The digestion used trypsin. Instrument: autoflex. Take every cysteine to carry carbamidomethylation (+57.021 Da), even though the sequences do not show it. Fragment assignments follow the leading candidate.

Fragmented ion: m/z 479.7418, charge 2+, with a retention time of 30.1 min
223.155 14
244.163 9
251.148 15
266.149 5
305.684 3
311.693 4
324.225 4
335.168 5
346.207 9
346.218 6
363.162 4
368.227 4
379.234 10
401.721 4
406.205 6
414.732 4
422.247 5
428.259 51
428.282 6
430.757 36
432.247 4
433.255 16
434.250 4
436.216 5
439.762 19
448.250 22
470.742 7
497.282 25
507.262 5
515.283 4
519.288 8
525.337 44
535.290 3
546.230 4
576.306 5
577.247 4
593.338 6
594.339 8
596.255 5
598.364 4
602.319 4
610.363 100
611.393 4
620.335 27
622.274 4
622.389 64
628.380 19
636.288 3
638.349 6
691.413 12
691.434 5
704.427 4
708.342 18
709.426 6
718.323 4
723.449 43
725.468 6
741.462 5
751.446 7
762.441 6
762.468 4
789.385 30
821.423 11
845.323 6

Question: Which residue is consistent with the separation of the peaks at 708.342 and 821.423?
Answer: For a gap of 113.081, the match is leucine or isoleucine (L/I), with residue mass 113.084.

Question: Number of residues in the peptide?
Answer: Length: 8 residues.

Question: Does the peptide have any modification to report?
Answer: Yes. Modification(s): phosphorylation on S4.

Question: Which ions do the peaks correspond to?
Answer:
428.259	y4
708.342	y6 +LS[+79.9663]
821.423	y7 +L
251.148	b2 +HL
497.282	y5-H3PO4
577.247	y5-H2O
610.363	y6-H3PO4
305.684	y6-H3PO4++
723.449	y7-H3PO4
346.218	b3-H2O
433.255	b4-H3PO4
223.155	a2
430.757	prec-H3PO4++
470.742	prec-H2O++

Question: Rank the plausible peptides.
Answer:
1. HLLS[+79.9663]PVGR | 0.99

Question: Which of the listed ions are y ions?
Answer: y4, y6 and y7.

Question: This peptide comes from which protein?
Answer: Sphingomyelin phosphodiesterase 4 (SMPD4, Q9NXE4), residues 789 to 796.

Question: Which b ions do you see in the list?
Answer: b2.